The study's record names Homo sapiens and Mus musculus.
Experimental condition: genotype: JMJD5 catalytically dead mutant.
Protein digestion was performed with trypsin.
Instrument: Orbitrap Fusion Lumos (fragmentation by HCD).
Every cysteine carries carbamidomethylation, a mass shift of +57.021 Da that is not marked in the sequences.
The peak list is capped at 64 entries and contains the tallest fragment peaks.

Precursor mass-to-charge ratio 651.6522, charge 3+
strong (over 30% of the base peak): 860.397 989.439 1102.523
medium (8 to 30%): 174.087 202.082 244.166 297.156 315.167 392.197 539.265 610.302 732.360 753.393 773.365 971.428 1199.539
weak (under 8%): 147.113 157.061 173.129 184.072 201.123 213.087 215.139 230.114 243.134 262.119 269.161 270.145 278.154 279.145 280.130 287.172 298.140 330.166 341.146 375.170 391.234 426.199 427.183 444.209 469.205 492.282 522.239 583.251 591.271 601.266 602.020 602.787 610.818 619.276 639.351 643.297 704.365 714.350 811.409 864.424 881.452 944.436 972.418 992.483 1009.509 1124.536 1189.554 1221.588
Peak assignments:
- 147.11: y1
- 244.17: y2
- 391.23: y3
- 492.28: y4
- 639.35: y5
- 753.39: y6
- 881.45: y7
- 1009.51: y8
- 1124.54: y9
- 1221.59: y10
- 619.28: b5
- 732.36: b6
- 944.44: b8
- 864.42: y7-NH3
- 992.48: y8-NH3
- 602.79: y10-NH3^2+
- 601.27: b5-H2O
- 714.35: b6-H2O
- 811.41: b7-H2O
- 704.37: a6
Assignment: KMEETIPDQQNFTFPK
Reliability: 99%
Next best: none
Modified residues: none
Calculated monoisotopic mass: 1951.9350 Da
Error: -0.1 ppm
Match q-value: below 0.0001
Protein match: Meiosis-specific coiled-coil domain-containing protein MEIOC (MEIOC, A2RUB1)
Location: 381-396
Observed mass: 1951.935 Da
Order not shown by the fragments: K1-T5
Probably mixed in: NSLESYAFNMK (2+), giving b2 202.08, y2 278.15, b3 315.17, y3 392.20, b4 444.21, y4 539.27, y5 610.30, y6 773.37, y7 860.40, y8 989.44, y9 1102.52, y10 1189.55